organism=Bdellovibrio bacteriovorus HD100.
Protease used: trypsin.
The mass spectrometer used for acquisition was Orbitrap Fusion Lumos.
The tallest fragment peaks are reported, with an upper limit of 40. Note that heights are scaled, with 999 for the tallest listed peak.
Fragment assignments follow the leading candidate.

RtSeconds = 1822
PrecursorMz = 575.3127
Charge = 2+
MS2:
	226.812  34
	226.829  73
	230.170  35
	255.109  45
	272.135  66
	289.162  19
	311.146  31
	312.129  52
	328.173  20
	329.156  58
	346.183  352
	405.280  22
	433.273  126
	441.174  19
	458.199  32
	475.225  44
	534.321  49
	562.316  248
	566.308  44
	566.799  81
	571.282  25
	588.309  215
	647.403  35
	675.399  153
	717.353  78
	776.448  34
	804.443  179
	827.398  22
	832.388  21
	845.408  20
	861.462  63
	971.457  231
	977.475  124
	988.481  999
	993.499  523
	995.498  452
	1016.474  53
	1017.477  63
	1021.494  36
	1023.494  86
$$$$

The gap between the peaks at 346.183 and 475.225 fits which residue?
The residue matching the gap of 129.042 is glutamate (E), residue mass 129.043.

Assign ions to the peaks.
y2-NH3 at 272.14, y2 at 289.16, y3-H2O at 328.17, y3-NH3 at 329.16, y3 at 346.18, a1 at 405.28, b1 at 433.27, y4-NH3 at 458.20, y4 at 475.23, a2 at 534.32, b2 at 562.32, precursor-H2O^2 at 566.31, precursor-NH3^2 at 566.80, y5-NH3 at 571.28, y5 at 588.31, a3 at 647.40, b3 at 675.40, y6 at 717.35, a4 at 776.45, b4 at 804.44, b5 at 861.46

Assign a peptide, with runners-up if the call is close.
[TMTpro]-QELEGNR [99%]